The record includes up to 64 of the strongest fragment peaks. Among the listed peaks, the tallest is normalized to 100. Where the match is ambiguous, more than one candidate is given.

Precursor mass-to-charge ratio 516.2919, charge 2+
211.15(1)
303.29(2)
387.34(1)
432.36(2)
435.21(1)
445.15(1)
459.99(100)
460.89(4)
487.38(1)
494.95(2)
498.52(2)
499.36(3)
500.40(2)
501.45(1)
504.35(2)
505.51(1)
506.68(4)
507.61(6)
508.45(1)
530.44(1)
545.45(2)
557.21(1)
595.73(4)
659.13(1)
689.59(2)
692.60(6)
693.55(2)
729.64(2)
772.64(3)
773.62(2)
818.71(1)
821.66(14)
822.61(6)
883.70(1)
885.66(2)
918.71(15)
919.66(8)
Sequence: IPEFIEGVK (confidence 99%)
Formula: C49H78N10O14
Theoretical neutral mass: 1030.5699 Da
Explained intensity: 77%
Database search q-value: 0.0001
Neutral mass: 1030.569 Da
Ion assignments:
m/z 459.99: y8++
m/z 918.71: y8+
m/z 821.66: y7+
m/z 919.66: y8+ M+1
m/z 507.61: parent-H2O++
m/z 822.61: y7+ M+1
m/z 692.60: y6+
m/z 693.55: y6+ M+1
m/z 303.29: y3+
m/z 885.66: b8+
m/z 487.38: b4+

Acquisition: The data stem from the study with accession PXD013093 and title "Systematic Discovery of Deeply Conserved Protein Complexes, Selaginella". Organism: Selaginella moellendorffii. Sample details: run type: fraction series; material: green tissue; extract: native protein extract, size exclusion chromatography; fraction: SEC fraction 26. Protease used: trypsin. MS/MS acquired on Orbitrap Fusion Lumos. MS2 resolution: low (0.5 m/z tolerance).